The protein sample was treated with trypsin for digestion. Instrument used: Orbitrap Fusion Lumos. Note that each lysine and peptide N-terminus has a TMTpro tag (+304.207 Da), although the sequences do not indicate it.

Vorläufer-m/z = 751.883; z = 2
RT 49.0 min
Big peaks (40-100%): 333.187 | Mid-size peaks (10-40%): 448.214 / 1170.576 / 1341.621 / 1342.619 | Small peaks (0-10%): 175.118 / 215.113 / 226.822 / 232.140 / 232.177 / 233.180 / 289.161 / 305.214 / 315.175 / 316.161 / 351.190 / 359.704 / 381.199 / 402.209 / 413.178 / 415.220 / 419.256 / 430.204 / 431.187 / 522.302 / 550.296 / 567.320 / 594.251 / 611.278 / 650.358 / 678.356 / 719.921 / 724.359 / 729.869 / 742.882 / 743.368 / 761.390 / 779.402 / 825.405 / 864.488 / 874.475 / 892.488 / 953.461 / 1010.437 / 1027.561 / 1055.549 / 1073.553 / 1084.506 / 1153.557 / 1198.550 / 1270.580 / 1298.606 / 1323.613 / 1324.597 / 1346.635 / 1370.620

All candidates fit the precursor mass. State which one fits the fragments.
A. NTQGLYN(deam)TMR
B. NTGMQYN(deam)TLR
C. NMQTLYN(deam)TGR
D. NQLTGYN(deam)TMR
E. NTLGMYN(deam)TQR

C, peptide NMQTLYN(deam)TGR.

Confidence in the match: confident, 99%
Labelled peaks: 333.187 y(3); 1170.576 b(7); 448.214 y(4); 892.488 b(5); 779.402 b(4); 419.256 b(1); 678.356 b(3); 175.118 y(1); 550.296 b(2); 1055.549 b(6); 431.187 y(4)-NH3; 611.278 y(5); 522.302 a(2); 316.161 y(3)-NH3; 874.475 b(5)-H2O; 430.204 y(4)-H2O; 1027.561 a(6); 305.214 intact tag; 1084.506 y(9); 825.405 y(7); 742.882 precursor-H2O^2+; 953.461 y(8); 761.390 b(4)-H2O; 650.358 a(3); 743.368 precursor-NH3^2+; 315.175 y(3)-H2O; 594.251 y(5)-NH3; 864.488 a(5); 1153.557 b(7)-NH3; 232.140 y(2); 215.113 y(2)-NH3; 724.359 y(6)